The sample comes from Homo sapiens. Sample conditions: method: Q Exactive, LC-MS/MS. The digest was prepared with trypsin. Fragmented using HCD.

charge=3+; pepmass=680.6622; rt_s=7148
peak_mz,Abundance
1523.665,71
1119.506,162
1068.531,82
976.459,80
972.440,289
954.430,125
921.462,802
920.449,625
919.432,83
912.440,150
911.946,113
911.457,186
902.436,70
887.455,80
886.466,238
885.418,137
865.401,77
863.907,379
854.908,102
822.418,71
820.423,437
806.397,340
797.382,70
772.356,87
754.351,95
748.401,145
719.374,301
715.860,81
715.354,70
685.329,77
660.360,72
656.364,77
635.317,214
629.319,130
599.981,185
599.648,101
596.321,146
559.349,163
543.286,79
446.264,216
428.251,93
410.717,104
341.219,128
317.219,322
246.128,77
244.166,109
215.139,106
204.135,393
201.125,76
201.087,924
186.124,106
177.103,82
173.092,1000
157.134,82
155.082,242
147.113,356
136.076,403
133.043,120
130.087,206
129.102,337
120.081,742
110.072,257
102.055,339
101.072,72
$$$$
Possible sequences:
  AEIDARNDSFTTC(+57.02)IELGK | near certain, 99%
Modifications: carbamidomethylation on C13; Matched intensity: 70%; Backbone bonds with an ion: 13 of 17; From protein: Spectrin beta chain, non-erythrocytic 1 (SPTBN1, Q01082); Species: Homo sapiens; Neutral mass: 2038.965 Da; Residues the ladder does not order: A1-E2, A5-D8
Marked peaks: y1 (147.113), y2 (204.135), y3 (317.219), y4 (446.264), y5 (559.349), y6 (719.374), y7 (820.423), y7²⁺ (410.717), y8 (921.462), y9 (1068.531), y14²⁺ (806.397), y15²⁺ (863.907), y16²⁺ (920.449), b2 (201.087), b8 (885.418), b9 (972.440), b10 (1119.506), y1-H2O (129.102), y1-NH3 (130.087), y2-H2O (186.124), y4-H2O (428.251), y14-H2O²⁺ (797.382), y15-H2O²⁺ (854.908), y16-NH3²⁺ (911.946), y17-NH3²⁺ (976.459), b9-H2O (954.430), a2 (173.092), immonium E (102.055), immonium F (120.081), immonium C(cam) (133.043), y16-NH3²⁺ isotope (912.440)